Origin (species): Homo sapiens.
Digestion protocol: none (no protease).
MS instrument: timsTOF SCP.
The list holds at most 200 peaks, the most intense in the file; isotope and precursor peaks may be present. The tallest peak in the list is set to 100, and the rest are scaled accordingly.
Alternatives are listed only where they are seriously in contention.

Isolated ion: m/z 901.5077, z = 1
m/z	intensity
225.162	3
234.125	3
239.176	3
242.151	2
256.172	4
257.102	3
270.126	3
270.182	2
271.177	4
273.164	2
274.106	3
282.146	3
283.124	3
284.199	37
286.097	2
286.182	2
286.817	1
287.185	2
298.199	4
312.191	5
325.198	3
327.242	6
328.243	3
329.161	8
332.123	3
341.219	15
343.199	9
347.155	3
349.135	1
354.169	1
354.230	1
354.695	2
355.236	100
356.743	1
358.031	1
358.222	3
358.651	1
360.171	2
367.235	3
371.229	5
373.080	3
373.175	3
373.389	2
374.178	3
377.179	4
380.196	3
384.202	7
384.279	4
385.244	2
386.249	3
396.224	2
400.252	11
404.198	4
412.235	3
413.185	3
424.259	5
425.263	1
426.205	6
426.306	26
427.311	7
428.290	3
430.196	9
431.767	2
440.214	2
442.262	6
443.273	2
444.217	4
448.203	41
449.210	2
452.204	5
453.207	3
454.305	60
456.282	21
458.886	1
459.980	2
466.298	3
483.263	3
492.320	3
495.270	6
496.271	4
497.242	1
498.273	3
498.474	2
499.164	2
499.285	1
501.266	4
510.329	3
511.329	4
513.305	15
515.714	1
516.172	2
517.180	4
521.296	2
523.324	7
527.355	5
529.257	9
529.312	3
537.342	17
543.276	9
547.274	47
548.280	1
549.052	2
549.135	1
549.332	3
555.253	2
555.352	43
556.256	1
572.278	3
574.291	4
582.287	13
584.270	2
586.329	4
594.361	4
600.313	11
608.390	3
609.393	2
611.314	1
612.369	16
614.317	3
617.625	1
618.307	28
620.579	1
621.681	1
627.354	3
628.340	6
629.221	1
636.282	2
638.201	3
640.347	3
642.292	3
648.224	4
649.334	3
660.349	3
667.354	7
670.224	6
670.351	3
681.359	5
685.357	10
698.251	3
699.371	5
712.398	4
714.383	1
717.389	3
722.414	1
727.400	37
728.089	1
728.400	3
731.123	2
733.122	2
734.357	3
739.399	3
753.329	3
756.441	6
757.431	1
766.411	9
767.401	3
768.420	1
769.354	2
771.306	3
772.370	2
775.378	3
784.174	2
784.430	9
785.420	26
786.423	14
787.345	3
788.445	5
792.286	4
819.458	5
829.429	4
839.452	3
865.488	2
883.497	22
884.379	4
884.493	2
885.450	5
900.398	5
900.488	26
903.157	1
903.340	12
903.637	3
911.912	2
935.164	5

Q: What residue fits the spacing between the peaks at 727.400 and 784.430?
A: The step is 57.030; glycine (G) has residue mass 57.021 and matches it.

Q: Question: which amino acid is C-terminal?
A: Residue: valine (V).

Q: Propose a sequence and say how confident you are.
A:
1) AIVAVTGDGV (99%)

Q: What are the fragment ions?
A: 355.236 b4; 454.305 b5; 547.274 y6; 555.352 b6; 448.203 y5; 284.199 b3; 727.400 b8; 618.307 y7; 426.306 a5; 883.497 precursor-H2O; 537.342 b6-H2O; 612.369 b7; 600.313 y7-H2O; 784.430 b9; 766.411 b9-H2O; 430.196 y5-H2O; 529.257 y6-H2O; 427.311 a5+i; 327.242 a4; 699.371 y8-H2O; 371.229 int(VAVT); 527.355 a6; 594.361 b7-H2O; 717.389 y8; 373.175 int(VTGD); 328.243 a4+i; 347.155 y4; 274.106 int(TGD); 728.400 b8+i; 270.182 int(VAV); 884.493 precursor-H2O+i; 449.210 y5+i; 548.280 y6+i